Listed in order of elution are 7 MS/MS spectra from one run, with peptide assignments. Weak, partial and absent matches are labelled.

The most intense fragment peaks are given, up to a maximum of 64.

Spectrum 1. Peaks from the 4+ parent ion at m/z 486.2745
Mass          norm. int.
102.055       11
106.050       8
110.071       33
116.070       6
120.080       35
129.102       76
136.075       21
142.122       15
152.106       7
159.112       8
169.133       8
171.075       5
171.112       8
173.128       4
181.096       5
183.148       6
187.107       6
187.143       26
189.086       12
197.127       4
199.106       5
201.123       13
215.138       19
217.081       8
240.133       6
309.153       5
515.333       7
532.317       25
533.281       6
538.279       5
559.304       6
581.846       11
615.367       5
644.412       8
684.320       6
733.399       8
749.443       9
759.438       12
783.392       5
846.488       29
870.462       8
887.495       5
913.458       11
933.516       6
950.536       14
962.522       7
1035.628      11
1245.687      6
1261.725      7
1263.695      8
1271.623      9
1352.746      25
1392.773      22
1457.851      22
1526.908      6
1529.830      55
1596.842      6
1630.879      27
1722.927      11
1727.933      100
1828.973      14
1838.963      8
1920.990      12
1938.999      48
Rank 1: LTPTHYLTKQDVERLK [secure]
Formula: C87H144N24O26
Theoretical neutral mass: 1941.0684 Da
From protein: Dolichyl-diphosphooligosaccharide--protein glycosyltransferase subunit 2 (Rpn2, Q9DBG6)
Residues whose order the peaks leave open: L7-K9, V12-K16
What each peak is:
y5 644.41
y6 759.44
y7 887.50
y10^2 615.37
y11 1392.77
y12 1529.83
y13 1630.88
y14 1727.93
y15 1828.97
b2 215.14
y1-H2O 129.10
y7-NH3 870.46
b2-H2O 197.13
a2 187.14
immonium E 102.06
immonium H 110.07
immonium Y 136.08

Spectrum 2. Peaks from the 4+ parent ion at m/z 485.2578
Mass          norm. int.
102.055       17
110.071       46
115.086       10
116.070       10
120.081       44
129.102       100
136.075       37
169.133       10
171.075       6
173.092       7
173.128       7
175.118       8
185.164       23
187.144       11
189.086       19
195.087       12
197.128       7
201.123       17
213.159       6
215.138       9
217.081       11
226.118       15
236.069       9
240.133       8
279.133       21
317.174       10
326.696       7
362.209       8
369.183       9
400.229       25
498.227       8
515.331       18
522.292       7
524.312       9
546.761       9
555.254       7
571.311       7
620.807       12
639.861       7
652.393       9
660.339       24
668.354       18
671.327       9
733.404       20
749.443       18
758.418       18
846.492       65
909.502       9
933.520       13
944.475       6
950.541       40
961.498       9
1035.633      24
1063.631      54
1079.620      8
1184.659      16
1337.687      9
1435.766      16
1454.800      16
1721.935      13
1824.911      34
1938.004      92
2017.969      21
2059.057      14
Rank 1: SEKEKFEDVPPHIRNI [probable]
Formula: C86H136N24O27
Theoretical neutral mass: 1937.0007 Da
From protein: Neutrophilic granule protein (Ngp, O08692)
Residues whose order the peaks leave open: S1-E2, E4-V9, I13-I16
What each peak is:
y4 515.33
y5 652.39
y5^2 326.70
y6 749.44
y7 846.49
y14 1721.94
b2 217.08
b3^2 173.09
b9^2 546.76
y9-NH3^2 522.29
y11-NH3^2 660.34
a2 189.09
p 1938.00
immonium E 102.06
immonium H 110.07
immonium F 120.08

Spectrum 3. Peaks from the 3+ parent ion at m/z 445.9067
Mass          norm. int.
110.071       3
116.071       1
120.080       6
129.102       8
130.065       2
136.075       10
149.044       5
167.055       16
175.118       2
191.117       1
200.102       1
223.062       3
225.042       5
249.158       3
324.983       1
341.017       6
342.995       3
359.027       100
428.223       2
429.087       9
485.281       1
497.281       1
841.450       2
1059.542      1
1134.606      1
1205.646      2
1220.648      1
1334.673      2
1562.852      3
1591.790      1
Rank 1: YLAFSAKSHIQA [uncertain]
What each peak is:
y8 841.45
y10 1059.54
y2-H2O 200.10
a2 249.16
immonium H 110.07
immonium F 120.08
immonium Y 136.08

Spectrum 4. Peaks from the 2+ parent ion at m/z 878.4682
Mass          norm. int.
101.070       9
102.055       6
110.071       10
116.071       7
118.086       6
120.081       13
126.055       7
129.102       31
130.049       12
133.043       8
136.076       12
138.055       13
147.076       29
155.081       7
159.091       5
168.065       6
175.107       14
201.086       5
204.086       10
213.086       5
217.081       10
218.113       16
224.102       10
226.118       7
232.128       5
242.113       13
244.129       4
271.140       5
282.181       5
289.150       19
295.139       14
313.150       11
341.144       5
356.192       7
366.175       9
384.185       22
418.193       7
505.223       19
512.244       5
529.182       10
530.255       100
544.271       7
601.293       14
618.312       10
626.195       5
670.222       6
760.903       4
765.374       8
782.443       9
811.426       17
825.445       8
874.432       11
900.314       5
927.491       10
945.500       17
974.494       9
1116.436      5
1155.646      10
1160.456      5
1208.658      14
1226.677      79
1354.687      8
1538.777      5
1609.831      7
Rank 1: AKTTPPSVYPLAPGSAAQ [probable]
Formula: C79H126N20O25
Theoretical neutral mass: 1754.9203 Da
Residues whose order the peaks leave open: A1-T4, P5-V8, P10-L11, P13-S15
What each peak is:
y1 147.08
y2 218.11
y3 289.15
y6 530.26
y7 601.29
y9 811.43
y10 974.49
y14 1354.69
b8 782.44
b9 945.50
b11 1155.65
b12 1226.68
b17 1609.83
y1-NH3 130.05
y2-NH3 201.09
y3-H2O 271.14
y6-H2O 512.24
y16-H2O 1538.78
b9-H2O 927.49
b12-H2O 1208.66
b16-H2O^2 760.90
int. PG 155.08
int. PGS-H2O 224.10
int. APG 226.12
int. PGS 242.11
int. PLA 282.18
int. APGS 313.15
int. PGSAA 384.19
int. PPSVY 544.27
immonium Q 101.07
immonium Y 136.08

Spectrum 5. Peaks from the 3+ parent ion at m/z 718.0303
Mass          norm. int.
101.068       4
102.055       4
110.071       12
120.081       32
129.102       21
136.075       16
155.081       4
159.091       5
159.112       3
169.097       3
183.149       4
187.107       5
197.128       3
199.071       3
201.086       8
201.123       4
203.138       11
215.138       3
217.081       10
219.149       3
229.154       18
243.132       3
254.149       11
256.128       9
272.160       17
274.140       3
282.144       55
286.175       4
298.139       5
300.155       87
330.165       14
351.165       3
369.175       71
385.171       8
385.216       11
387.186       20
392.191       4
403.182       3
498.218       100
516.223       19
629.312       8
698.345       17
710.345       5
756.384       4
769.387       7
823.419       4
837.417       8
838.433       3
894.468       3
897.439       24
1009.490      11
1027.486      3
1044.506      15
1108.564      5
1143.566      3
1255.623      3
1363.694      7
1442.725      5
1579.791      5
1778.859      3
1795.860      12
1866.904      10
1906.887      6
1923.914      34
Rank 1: RLDPTDAQFVDAIHTDAGPI [secure]
Formula: C94H146N26O32
Theoretical neutral mass: 2151.0596 Da
From protein: Pancreatic triacylglycerol lipase (Pnlip, Q6P8U6)
Residues whose order the peaks leave open: R1-D3, P4-D6, T15-D16, P19-I20
What each peak is:
y2 229.15
y3 286.18
y7 710.35
y8 823.42
y9 894.47
y10 1009.49
y11 1108.56
y12 1255.62
b3 385.22
b6 698.35
b7 769.39
b8 897.44
b9 1044.51
b10 1143.57
b13 1442.73
b14 1579.79
b16 1795.86
b17 1866.90
b18 1923.91
b9-NH3 1027.49
b18-NH3 1906.89
int. DAI 300.16
int. PTDA 385.17
immonium H 110.07
immonium F 120.08

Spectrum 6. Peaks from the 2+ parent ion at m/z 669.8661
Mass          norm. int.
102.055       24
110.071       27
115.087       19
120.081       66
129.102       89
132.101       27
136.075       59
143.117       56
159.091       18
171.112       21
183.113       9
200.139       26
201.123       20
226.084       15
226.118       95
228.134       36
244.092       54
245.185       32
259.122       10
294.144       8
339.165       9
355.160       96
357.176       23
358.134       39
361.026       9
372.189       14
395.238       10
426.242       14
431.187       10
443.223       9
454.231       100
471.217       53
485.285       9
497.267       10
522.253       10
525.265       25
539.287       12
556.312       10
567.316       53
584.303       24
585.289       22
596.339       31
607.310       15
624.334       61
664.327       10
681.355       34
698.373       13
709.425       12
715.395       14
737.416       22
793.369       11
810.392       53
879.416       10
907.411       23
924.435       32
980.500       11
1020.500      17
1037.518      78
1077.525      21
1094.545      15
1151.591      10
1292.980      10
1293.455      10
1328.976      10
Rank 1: GLPQEVLNENLL [secure]
Formula: C59H99N15O20
Theoretical neutral mass: 1337.7191 Da
From protein: Alpha-S1-casein (CSN1S1, P02662)
Residues whose order the peaks leave open: G1-L2, P3-E5, N8-E9
What each peak is:
y1 132.10
y2 245.19
y6 715.40
b2 171.11
b5 525.27
b6 624.33
b7 737.42
b9 980.50
b10 1094.55
y5-H2O 584.30
y5-NH3 585.29
y6-NH3 698.37
y10-NH3 1151.59
b6-NH3 607.31
b10-NH3 1077.53
a2 143.12
a5 497.27
a6 596.34
a7 709.43
int. QEV-H2O 339.17
int. PQE 355.16
int. QEV 357.18
int. NEN 358.13
int. PQEV 454.23
int. LNEN 471.22
int. PQEVLN 681.36
immonium E 102.06

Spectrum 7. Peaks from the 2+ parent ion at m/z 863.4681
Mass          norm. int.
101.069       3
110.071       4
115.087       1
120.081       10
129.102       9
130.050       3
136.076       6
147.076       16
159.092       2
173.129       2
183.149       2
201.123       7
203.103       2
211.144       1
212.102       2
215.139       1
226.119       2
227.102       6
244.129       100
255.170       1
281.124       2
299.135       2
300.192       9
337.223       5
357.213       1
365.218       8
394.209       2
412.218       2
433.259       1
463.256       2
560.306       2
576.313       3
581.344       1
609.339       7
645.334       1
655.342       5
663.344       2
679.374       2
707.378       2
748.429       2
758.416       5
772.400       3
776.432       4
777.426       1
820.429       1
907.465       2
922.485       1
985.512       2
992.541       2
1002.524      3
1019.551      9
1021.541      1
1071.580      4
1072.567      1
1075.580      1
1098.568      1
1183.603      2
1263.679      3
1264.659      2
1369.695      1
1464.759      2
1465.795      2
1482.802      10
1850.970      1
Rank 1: SLVYPFPGPIPNSLPQ [secure]
Formula: C83H124N18O22
Theoretical neutral mass: 1724.9138 Da
From protein: Beta-casein (CSN2, P02666)
Residues whose order the peaks leave open: S1-L2, P7-I10, P11-S13
What each peak is:
y1 147.08
y2 244.13
y3 357.21
y6 655.34
y10 1019.55
y12 1263.68
b2 201.12
b3 300.19
b4 463.26
b5 560.31
b6 707.38
b10 1071.58
b14 1482.80
y1-NH3 130.05
y2-H2O 226.12
y2-NH3 227.10
y10-NH3 1002.52
b12-H2O 1264.66
a2 173.13
int. PI-CO 183.15
int. PI 211.14
int. PN 212.10
int. PNS-H2O 281.12
int. PNS 299.14
int. PGPI 365.22
int. IPNS 412.22
int. PGPIPN 576.31
int. PFPGPI 609.34
immonium Q 101.07
immonium F 120.08
immonium Y 136.08

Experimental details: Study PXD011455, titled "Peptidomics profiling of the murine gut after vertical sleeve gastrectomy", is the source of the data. The sample under study is from Mus musculus. The study asks whether raised plasma GLP-1 and PYY after bariatric surgery come from changes in gut hormone production. Peptides were profiled in stomach, intestinal regions and pancreas of mice after vertical sleeve gastrectomy or sham surgery. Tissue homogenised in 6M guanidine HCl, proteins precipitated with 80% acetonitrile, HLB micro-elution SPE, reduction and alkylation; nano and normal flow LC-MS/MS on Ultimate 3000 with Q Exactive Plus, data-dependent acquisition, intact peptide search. Proteolytic digestion was not part of the sample preparation.